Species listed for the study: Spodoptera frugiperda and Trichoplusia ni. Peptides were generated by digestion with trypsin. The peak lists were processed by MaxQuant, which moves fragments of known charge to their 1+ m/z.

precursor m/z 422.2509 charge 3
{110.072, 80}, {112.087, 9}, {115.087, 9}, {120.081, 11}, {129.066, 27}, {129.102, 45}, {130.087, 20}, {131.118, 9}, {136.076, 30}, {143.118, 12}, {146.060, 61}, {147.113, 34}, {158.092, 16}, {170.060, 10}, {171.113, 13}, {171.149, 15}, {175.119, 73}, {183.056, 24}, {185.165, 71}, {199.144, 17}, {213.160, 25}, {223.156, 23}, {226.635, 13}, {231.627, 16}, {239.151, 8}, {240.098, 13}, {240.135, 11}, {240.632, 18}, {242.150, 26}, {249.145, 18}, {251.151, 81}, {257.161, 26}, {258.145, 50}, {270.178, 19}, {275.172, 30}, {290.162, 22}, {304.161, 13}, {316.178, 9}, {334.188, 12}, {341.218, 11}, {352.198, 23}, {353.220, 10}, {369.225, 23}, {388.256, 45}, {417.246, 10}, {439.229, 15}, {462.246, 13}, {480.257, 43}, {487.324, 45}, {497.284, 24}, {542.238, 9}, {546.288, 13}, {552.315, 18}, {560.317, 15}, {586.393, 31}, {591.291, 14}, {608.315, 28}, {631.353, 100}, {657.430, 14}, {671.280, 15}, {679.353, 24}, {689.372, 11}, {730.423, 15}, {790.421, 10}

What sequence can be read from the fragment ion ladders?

Precursor m/z 422.2509 at 3+ works out to 1263.731 Da neutral mass.

The y ladder begins at 19.018 (water plus a proton) and is read from the C-terminus:
y1 147.113: +128.095 = K
y2 275.172: +128.059 = Q
y3 388.256: +113.084 = L/I
y4 487.324: +99.068 = V
y5 586.393: +99.069 = V
y6 657.430: +71.037 = A
Beyond the last y ion, up to the whole peptide (MH+): 607.31 = an unresolved gap

With a proton (1.007) as the starting point, the b ladder from the N-terminus reads:
b2 251.151: +250.144 = a gap that may be H + L/I (this step gives no order)
b3 352.198: +101.047 = T
b4 480.257: +128.059 = Q
b5 608.315: +128.058 = Q
b6 679.353: +71.038 = A

From these steps alone: <250.144>TQQAVVLQK. Leu and Ile weigh the same, so both are written L.

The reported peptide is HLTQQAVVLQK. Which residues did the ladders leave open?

Gap 250.144 -> HL (250.143)
Its calculated mass is 1263.730 Da, and the precursor gives 1263.731.

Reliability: secure
Marked peaks: 110.072: Imm-H; 129.102: y1-H2O+; 130.087: y1-NH3+; 143.118: internal-AV-CO; 147.113: y1+; 171.113: internal-AV; 171.149: internal-VV-CO; 185.165: internal-VL-CO; 199.144: internal-VV; 213.160: internal-VL; 223.156: a2+; 231.627: b4-H2O++; 240.632: b4++; 242.150: internal-LQ; 251.151: b2+; 257.161: y2-H2O+; 258.145: y2-NH3+; 275.172: y2+; 334.188: b3-H2O+; 341.218: internal-VLQ; 352.198: b3+; 388.256: y3+; 462.246: b4-H2O+; 480.257: b4+; 487.324: y4+; 586.393: y5+; 591.291: b5-NH3+; 608.315: b5+; 657.430: y6+; 679.353: b6+